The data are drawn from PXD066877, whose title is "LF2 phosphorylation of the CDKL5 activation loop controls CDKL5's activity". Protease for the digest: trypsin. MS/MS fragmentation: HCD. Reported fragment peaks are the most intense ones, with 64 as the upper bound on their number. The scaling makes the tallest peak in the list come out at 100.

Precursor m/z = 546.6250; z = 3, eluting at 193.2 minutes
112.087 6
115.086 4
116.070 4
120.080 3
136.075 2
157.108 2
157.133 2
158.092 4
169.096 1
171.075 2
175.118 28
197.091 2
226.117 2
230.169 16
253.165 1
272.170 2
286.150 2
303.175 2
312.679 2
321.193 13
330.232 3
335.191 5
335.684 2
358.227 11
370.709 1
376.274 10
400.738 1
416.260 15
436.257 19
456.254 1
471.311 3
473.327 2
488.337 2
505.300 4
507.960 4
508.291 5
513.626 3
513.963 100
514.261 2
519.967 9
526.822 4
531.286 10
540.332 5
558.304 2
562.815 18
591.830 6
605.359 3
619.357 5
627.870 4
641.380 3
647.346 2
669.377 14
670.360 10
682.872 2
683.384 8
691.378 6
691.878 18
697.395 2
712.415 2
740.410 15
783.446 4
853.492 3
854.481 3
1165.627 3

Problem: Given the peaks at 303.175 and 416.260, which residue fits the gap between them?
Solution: Difference 113.085, in line with leucine or isoleucine (L/I) (residue mass 113.084).

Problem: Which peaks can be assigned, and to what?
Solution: 112.087 -> Imm-R-NH3; 157.108 -> y1-H2O; 158.092 -> y1-NH3; 175.118 -> y1; 230.169 -> cleaved tag; 286.150 -> y2-NH3; 303.175 -> y2; 330.232 -> a1; 335.191 -> y5-H2O(2+); 335.684 -> y5-NH3(2+); 358.227 -> b1; 400.738 -> y6(2+); 416.260 -> y3; 436.257 -> y7(2+); 456.254 -> internal-ALRD; 471.311 -> b2; 505.300 -> b7-H3PO4(2+); 513.963 -> prec-H3PO4(3+); 514.261 -> y4-NH3; 531.286 -> y4; 540.332 -> b3-H3PO4; 562.815 -> b8-H3PO4(2+); 591.830 -> y10-H3PO4(2+); 619.357 -> b9-H3PO4(2+); 669.377 -> b4-H3PO4; 670.360 -> y5-NH3; 683.384 -> b10-H3PO4(2+); 740.410 -> b5-H3PO4; 783.446 -> y6-NH3; 853.492 -> b6-H3PO4; 854.481 -> y7-NH3

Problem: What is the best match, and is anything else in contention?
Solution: (tmt)-QLS(ph)EALRDLQR
Probability: 0.99

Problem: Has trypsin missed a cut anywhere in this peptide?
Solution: 1 altogether: after R7.

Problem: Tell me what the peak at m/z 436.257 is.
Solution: The annotation at m/z 436.257 is y7(2+), which stands for the last 7 residues (ALRDLQR), charge 2+.